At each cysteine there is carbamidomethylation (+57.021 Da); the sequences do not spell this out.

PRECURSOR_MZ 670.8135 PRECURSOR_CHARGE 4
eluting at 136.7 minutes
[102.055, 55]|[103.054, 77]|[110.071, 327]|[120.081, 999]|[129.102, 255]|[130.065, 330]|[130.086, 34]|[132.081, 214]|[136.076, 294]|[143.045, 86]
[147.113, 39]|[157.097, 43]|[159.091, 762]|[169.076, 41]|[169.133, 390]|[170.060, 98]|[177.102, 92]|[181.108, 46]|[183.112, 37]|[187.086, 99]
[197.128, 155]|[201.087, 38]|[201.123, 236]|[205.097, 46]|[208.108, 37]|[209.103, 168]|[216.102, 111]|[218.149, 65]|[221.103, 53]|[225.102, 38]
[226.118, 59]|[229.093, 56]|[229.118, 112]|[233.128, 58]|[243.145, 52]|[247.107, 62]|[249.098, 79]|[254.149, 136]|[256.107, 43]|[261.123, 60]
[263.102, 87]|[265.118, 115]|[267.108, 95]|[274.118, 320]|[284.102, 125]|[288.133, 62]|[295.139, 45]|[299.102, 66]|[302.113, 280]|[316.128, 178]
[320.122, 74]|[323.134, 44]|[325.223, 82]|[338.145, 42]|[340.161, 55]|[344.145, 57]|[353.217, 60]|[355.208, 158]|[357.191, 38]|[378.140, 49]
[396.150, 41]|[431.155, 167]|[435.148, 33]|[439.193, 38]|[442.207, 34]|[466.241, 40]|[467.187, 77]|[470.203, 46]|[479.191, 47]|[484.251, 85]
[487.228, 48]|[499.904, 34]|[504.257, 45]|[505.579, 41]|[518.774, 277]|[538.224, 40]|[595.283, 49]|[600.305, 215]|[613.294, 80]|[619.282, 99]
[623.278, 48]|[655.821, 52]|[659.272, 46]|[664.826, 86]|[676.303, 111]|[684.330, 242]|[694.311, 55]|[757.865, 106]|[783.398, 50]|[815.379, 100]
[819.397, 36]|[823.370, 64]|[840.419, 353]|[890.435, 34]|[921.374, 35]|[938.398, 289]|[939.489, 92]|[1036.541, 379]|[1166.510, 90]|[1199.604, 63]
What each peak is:
immonium E	102.06
immonium H	110.07
immonium F	120.08
y1-H2O	129.10
y1-NH3	130.09
immonium Y	136.08
y1	147.11
VG internal	157.10
immonium W	159.09
PV-CO internal	169.13
GF-CO internal	177.10
HA-CO internal	181.11
PV internal	197.13
AE internal	201.09
y2-NH3	201.12
GF internal	205.10
HA internal	209.10
y2	218.15
b2-NH3	226.12
NN internal	229.09
DL internal	229.12
YP-CO internal	233.13
b2	243.15
EH-H2O internal	249.10
PVG internal	254.15
YP internal	261.12
FD internal	263.10
EH internal	267.11
DW-CO internal	274.12
WE-CO internal	288.13
DW internal	302.11
WE internal	316.13
FDG internal	320.12
EHA internal	338.15
b3-NH3	340.16
DLD internal	344.15
PVGV internal	353.22
y3	355.21
b3	357.19
EEH-H2O internal	378.14
EEH internal	396.15
DWE internal	431.16
DGFD internal	435.15
y4-H2O	466.24
AEEH internal	467.19
WEY internal	479.19
y4	484.25
b4-NH3	487.23
b4	504.26
y13 3+	505.58
y10 2+	518.77
y5-H2O	595.28
y11 2+	600.31
y5	613.29
b5	619.28
y12-H2O 2+	655.82
b6-NH3	659.27
y12 2+	664.83
b6	676.30
y6	684.33
y13 2+	757.87
y7	783.40
y14 2+	815.38
b7	823.37
y8	840.42
b8-NH3	921.37
b8	938.40
y9	939.49
y10	1036.54
b10	1166.51
y11	1199.60
Ranking:
#1 KNNFDGFDLDWEYPVGVAEEHAK, probability 99%
Theoretical neutral mass: 2679.2241 Da
Precursor error: +0.3 ppm
Explained intensity: 82%
Cleavages seen: 21 of 22
Neutral mass: 2679.225 Da
Residues whose order the peaks leave open: K1-N2

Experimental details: The sample was obtained from Brugia malayi. Recorded for this sample: material: microfilariae; time: microfilariae; treatment: PNGase F deglycosylation in 18O water; extract: total tryptic peptides (no enrichment). The digestion used trypsin. The instrument was Q Exactive, and the fragmentation method was HCD.